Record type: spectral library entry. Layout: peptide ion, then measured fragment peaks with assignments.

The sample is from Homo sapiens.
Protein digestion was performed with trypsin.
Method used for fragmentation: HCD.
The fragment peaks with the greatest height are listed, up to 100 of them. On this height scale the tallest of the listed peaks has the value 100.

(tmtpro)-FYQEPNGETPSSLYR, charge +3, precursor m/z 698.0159
110.071 20
115.086 11
116.070 3
120.080 3 immonium F
125.071 3
136.075 66 immonium Y
157.097 4 int(PS-CO)
158.092 5 y1-NH3+
167.081 16 int(PS-H2O)
171.113 3
172.071 4 int(NG)
175.119 31 y1+
181.097 7
184.108 11 int(PN-CO)
185.092 7 int(PS)
187.071 4 int(GE)
195.075 4
209.092 7
212.102 33 int(PN)
213.087 5
230.171 11
233.181 6
240.098 4 int(QE-H2O)
241.081 10
254.113 6 int(PSS-H2O)
258.108 4 int(QE)
269.124 16 int(PNG)
272.123 6 int(PSS)
284.087 3
288.118 3 int(GET)
292.129 8 int(YQ)
301.114 10 int(NGE)
305.215 19 whole tag
321.155 6 y2-NH3+
323.134 5
323.225 8
335.134 4
338.182 8 y2+
353.145 14
361.695 7 y6++
370.172 5
380.156 3
381.139 11
385.206 4 int(PSSL)
398.166 9 int(EPNG)
424.288 20 a1+
449.306 5
451.271 4 y3+
451.320 18
452.283 100 b1+
464.176 5
521.270 3 y4-NH3+
538.299 10 y4+
539.295 6
587.351 15 a2+
611.338 4
612.328 3
615.346 75 b2+
625.328 22 y5+
631.872 4
632.372 20
670.364 4
671.369 5
704.366 4 y6-H2O+
705.358 9 y6-NH3+
715.409 13 a3+
722.380 94 y6+
743.404 55 b3+
774.446 7
779.401 12
806.417 4
823.428 34 y7+
828.456 4
844.451 18 a4+
856.423 3
872.445 53 b4+
874.568 3
883.521 11
920.509 3
934.462 3 y8-H2O+
952.473 8 y8+
991.477 4 y9-H2O+
992.483 7
1009.492 25 y9+
1010.494 30 y9+ iso1
1088.492 3
1089.496 5
1105.513 3
1106.515 8 y10-NH3+
1123.536 18 y10+
1124.538 27
1134.505 5
1203.566 11 y11-NH3+
1220.587 21 y11+
1221.589 34
1234.652 3
1235.660 7
1238.677 4
1240.695 4
1241.664 3
Conf.: secure

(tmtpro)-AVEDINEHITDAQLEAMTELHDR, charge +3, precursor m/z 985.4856
110.071 100 immonium H
111.068 2
119.508 2
120.081 2
136.075 4
175.119 20 y1+
216.097 2 int(NE-CO)
221.103 3
223.155 5 int(HI-CO)
226.082 3 int(NE-H2O)
228.134 2 int(IN)
230.170 4
239.113 2 int(EH-CO)
244.093 4 int(NE)
245.076 2 int(ED)
249.097 3 int(EH-H2O)
251.150 5 int(HI)
253.093 2 int(HD)
267.109 5 int(EH)
290.144 3 y2+
305.216 3 whole tag
323.226 2
376.252 9 b1+
381.151 4 int(NEH)
410.177 3 y3-NH3+
416.739 2
417.243 2
427.204 5 y3+
451.321 4
466.238 2
467.223 2 int(HITD)
475.320 9 b2+
494.236 3 int(INEH)
538.286 4
540.288 9 y4+
584.302 4
584.802 6
592.814 9
593.316 11
597.806 2 b8-H2O++
598.303 2 b8-NH3++
598.803 3 b8-NH3++ iso1
604.363 9 b3+
606.812 24 b8++
607.313 24 b8++ iso1
649.355 3
663.357 5 b9++
663.855 7 b9++ iso1
669.328 2 y5+
704.872 2 b10-H2O++
705.374 3 b10-H2O++ iso1
713.880 2 b10++
714.382 2 b10++ iso1
719.389 41 b4+
762.385 2 b11-H2O++
762.888 3 b11-H2O++ iso1
770.379 5 y6+
771.388 10 b11++
771.891 15 b11++ iso1
806.912 4 b12++
807.411 5 b12++ iso1
815.925 2
832.472 16 b5+
862.433 2 b13-NH3++
870.939 2 b13++
871.439 7
901.413 5 y7+
946.517 13 b6+
955.431 2 y8-NH3+
972.453 10 y8+
973.454 11 y8+ iso1
993.004 2
1047.563 4 a7+
1048.566 6
1057.514 2
1058.523 2 b7-NH3+
1075.557 38 b7+
1085.478 2
1101.497 9 y9+
1102.499 11 y9+ iso1
1213.622 2
1214.580 8 y10+
1215.583 9 y10+ iso1
1325.628 4 y11-NH3+
1342.637 6 y11+
1343.641 7 y11+ iso1
1413.673 9 y12+
1414.677 13 y12+ iso1
1456.653 3
1528.705 4 y13+
1529.708 9
1585.748 2
1586.738 3
1612.721 4 y14-NH3+
1629.747 10 y14+
1630.750 24
1726.842 2
1742.838 3 y15+
1743.833 8
1881.900 2
Conf.: secure

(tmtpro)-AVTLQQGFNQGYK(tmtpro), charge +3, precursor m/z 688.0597
110.071 11
115.050 3
120.081 87 immonium F
136.076 20 immonium Y
146.092 4
158.092 5 int(QG-CO)
159.092 31
168.077 5
169.061 3
175.119 6
177.102 11 int(GF-CO)
183.149 6
186.087 13 int(QG)
187.144 4 int(TL-CO)
205.097 5 int(GF)
215.139 3 int(TL)
217.097 3
226.082 10
230.172 14
233.181 6
239.114 4
240.098 9
242.150 9 int(LQ)
243.109 11 int(NQ)
257.125 7 int(QQ)
262.119 6 int(FN)
272.172 4
279.683 7
281.170 8
297.120 6
300.131 3 int(NQG)
305.216 20 whole tag
316.130 3
329.697 7
333.155 3 int(QGF)
336.225 12
345.231 4
348.259 6 a1+
368.694 6
376.253 31 b1+
385.151 3
388.290 13
391.230 4
404.214 3
430.169 4
433.274 11
440.238 5
447.199 4 int(QGFN)
447.327 5 a2+
451.322 100 y1+
473.790 3
475.322 47 b2+
493.291 5
501.800 11
502.301 14
532.341 6
532.388 4
548.378 4 a3+
558.359 38 b3-H2O+
561.332 36
565.364 9
576.369 96 b3+
607.338 7
614.385 41 y2+
645.419 3
661.459 9
671.401 61 y3+
678.375 5
679.379 6
680.391 17
706.480 11
729.410 4
736.380 13
743.472 3
771.468 15
781.453 4 y4-H2O+
782.440 14 y4-NH3+
789.518 7 a5+
799.462 10 y4+
807.417 23
811.432 7
817.512 45 b5+
834.541 4
878.475 3
879.463 4
896.484 4 y5-NH3+
913.508 12 y5+
918.535 7
938.459 8
945.574 10 b6+
958.478 3
985.570 4 b7-NH3+
986.568 4 b7-NH3+ iso1
1002.591 10 b7+
1003.594 12 b7+ iso1
1045.517 4
1046.515 4
1067.500 16
1118.603 4
1215.682 5
Conf.: secure

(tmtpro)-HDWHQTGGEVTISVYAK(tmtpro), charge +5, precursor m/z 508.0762
110.071 32 immonium H
119.049 6
120.081 24
136.075 100 immonium Y
141.102 3
159.113 3
169.097 6
172.072 3
175.119 4
183.112 10 int(VT-H2O)
183.149 7
187.144 8
195.076 3
201.123 4 int(VT)
207.112 9 int(YA-CO)
230.171 7
235.107 3 int(YA)
235.144 3
240.134 10
273.682 2
275.125 3
284.160 10
305.215 16 whole tag
337.150 4
343.214 3 y3++
348.195 13
355.207 2
376.252 8
376.289 9
380.191 3
388.288 6
404.283 38
425.917 3
426.252 3
426.726 6
434.258 7
440.723 6 b4++
442.275 3 b1+
449.237 3
450.319 3
451.321 71 y1+
451.548 9 b9+++
456.255 11
475.320 19
501.306 3
504.752 14 b5++
512.247 7
515.302 3
517.368 21
518.254 5 b11+++
518.587 6 b11+++ iso1
522.358 48 y2+
527.293 7
531.312 4
532.806 5
533.306 8
534.356 6
538.353 3
546.273 5 b6-H2O++
546.356 15
546.800 3
547.303 5
555.275 7 b6++
557.301 21 b2+
576.232 3
583.784 4 b7++
598.327 8
603.379 8
612.297 13 b8++
644.392 3
645.392 5
652.371 4
662.820 9
663.321 10
667.808 4 b9-H2O++
668.309 5 b9-NH3++
671.441 3
676.818 78 b9++
685.421 23 y3+
693.396 3
695.381 19
712.355 6
717.421 8
718.422 17
724.892 5
725.391 6
726.351 28 b10++
743.382 7 b3+
754.866 3
759.365 5
767.870 25 b11-H2O++
768.372 31 b11-H2O++ iso1
776.878 8 b11++
818.474 3
867.929 5 b13-H2O++
868.430 7 b13-NH3++
872.551 4
873.554 5
880.438 8 b4+
1008.505 3 b5+
Conf.: secure

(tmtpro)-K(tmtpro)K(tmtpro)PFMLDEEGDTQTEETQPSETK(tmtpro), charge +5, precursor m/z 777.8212
110.071 6
119.082 8
157.097 9 int(PS-CO)
159.092 4
167.081 11 int(PS-H2O)
185.092 16 int(PS)
195.076 9
203.103 9 int(TE-CO)
212.103 11 int(TQ-H2O)
213.087 18 int(TE-H2O)
217.082 5 int(DT)
230.114 16 int(TQ)
230.172 8
231.098 16 int(TE)
241.082 7 int(EE-H2O)
259.092 6 int(EE)
296.124 10 int(PSE-H2O)
305.216 6 whole tag
314.134 6 int(PSE)
324.119 5
341.145 5
342.129 6 int(TEE-H2O)
360.140 6 int(TEE)
388.290 5
424.247 6 y5-H2O++
433.252 36 y5++
451.322 33 y1+
471.987 4 b4+++
488.276 6 y6-H2O++
494.781 4
515.668 4 b5+++
552.369 42 y2+
576.824 4
577.077 4
585.416 10 b2++
591.703 18 b7+++
625.341 4
629.599 6
629.848 7
634.718 12 b8+++
640.834 5
663.401 5 y3-H2O+
677.358 15
677.732 19 b9+++
681.412 20 y3+
696.739 11 b10+++
734.748 5
735.081 55 b11+++
750.431 7 y4-H2O+
754.095 8
759.765 5
760.445 4
761.416 4
762.761 18
768.442 37 y4+
768.765 28 b12+++
772.995 5 b5++
774.439 14
797.113 5
802.118 7
805.448 10
811.451 26 b13+++
825.124 4
829.543 5 b6++
830.461 7
833.458 7
839.129 18
839.463 36
845.133 7 b14+++
845.467 14 b14+++ iso1
847.487 9 y5-H2O+
851.497 4
864.493 4
865.496 100 y5+
876.803 4
882.143 6
887.052 15 b7++
888.151 6 b15+++
931.161 4 b16+++
931.497 8 b16+++ iso1
951.576 5 b8++
976.531 6 y6-NH3+
1016.095 7 b9++
1024.555 5
1044.605 5 b10++
1102.118 19 b11++
1130.632 4
1139.121 5
1143.639 6 b12-H2O++
1152.638 10 b12++
1216.671 6 b13++
Conf.: secure